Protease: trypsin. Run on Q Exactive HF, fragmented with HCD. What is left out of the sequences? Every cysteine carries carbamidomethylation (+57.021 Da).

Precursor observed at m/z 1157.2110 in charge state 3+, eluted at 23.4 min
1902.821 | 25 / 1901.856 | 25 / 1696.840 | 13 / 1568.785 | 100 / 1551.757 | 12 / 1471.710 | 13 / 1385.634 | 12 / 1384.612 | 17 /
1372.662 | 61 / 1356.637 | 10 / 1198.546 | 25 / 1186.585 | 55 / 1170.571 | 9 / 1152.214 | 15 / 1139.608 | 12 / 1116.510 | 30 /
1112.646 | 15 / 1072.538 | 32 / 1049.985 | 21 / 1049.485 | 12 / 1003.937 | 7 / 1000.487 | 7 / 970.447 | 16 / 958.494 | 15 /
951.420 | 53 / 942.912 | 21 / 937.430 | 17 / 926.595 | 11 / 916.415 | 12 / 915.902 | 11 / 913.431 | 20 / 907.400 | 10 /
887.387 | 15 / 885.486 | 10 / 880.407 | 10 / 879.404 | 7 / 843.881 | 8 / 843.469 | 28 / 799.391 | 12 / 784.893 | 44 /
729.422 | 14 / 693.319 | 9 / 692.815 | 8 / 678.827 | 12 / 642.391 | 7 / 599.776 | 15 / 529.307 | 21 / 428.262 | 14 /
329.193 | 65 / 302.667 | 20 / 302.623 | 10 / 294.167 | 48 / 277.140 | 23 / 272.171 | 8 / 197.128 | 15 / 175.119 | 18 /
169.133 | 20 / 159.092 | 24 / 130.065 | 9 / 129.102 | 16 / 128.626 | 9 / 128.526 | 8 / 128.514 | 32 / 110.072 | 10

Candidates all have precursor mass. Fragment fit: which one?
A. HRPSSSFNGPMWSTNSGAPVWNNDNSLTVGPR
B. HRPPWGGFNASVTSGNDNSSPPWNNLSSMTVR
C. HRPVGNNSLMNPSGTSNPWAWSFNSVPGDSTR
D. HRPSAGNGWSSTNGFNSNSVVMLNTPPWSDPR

Answer A: HRPSSSFNGPMWSTNSGAPVWNNDNSLTVGPR.

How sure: 99%
Annotated peaks:
y1 175.119
y2 272.171
y3 329.193
y4 428.262
y5 529.307
y6 642.391
y7 729.422
y8 843.469
y9 958.494
y10 1072.538
y11 1186.585
y12 1372.662
y13 1471.710
y14 1568.785
y14^2 784.893
y16 1696.840
b2 294.167
b7 799.391
b8 913.431
b9 970.447
b11 1198.546
b11^2 599.776
b12 1384.612
b12^2 692.815
b15^2 843.881
b16^2 887.387
b17^2 915.902
b18 1901.856
b18^2 951.420
b20^2 1049.485
y14-NH3 1551.757
b2-NH3 277.140
b17-NH3^2 907.400
b18-NH3^2 942.912
int. PV-CO 169.133
int. PV 197.128
H immonium 110.072
W immonium 159.092
b12^2 iso1 693.319
b20^2 iso1 1049.985